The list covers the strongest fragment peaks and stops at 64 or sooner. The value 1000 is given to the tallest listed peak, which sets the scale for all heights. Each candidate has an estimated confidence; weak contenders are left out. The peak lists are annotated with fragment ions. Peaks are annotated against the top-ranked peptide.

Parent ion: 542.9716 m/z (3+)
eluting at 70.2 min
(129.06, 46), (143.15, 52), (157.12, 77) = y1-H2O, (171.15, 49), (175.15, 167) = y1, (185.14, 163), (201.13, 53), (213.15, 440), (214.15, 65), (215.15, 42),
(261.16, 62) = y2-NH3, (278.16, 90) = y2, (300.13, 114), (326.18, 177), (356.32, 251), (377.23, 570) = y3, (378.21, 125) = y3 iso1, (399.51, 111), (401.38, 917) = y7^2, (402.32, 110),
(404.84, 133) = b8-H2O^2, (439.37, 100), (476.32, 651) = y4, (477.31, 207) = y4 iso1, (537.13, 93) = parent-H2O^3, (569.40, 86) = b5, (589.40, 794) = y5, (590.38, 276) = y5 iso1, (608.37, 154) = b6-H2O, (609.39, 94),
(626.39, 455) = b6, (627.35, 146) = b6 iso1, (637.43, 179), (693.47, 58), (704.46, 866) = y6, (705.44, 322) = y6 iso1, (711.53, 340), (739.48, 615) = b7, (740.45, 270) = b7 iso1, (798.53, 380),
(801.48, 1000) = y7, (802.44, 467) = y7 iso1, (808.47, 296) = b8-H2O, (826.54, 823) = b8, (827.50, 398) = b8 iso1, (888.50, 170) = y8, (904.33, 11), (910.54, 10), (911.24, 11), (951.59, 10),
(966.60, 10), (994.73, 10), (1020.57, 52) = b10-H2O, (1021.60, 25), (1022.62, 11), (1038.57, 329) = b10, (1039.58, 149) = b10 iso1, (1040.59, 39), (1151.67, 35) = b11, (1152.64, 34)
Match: ELRGLGLSPDLVVCR
Assignment confidence: high
PTMs: none | Calculated monoisotopic mass: 1625.8923 Da | Precursor mass error: +0.4 ppm | Intensity explained: 78% | Bond coverage: 10 of 14 | Species: Homo sapiens | Residues whose order the peaks leave open: E1-L5

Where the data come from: This one is from Homo sapiens. The study asks which proteins associate with the CTP synthetase CTPS1. GFP-tagged CTPS1 or GFP alone was stably expressed in CTPS1-knockout HEK293T cells and pulled down with anti-GFP beads for interactor identification by LC-MS/MS, with four independent samples per bait. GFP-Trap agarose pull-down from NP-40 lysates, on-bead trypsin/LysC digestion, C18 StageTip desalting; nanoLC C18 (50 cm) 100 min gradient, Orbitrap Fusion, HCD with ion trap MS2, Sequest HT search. Sample details: strain: HEK293T; material: cells; extract: GFP-Trap immunoprecipitate, on-bead tryptic digest. The digestion used trypsin. Peptides were fragmented with HCD and the spectra were recorded on Orbitrap Fusion. Fragment masses are of low resolution, good to about 0.5 m/z.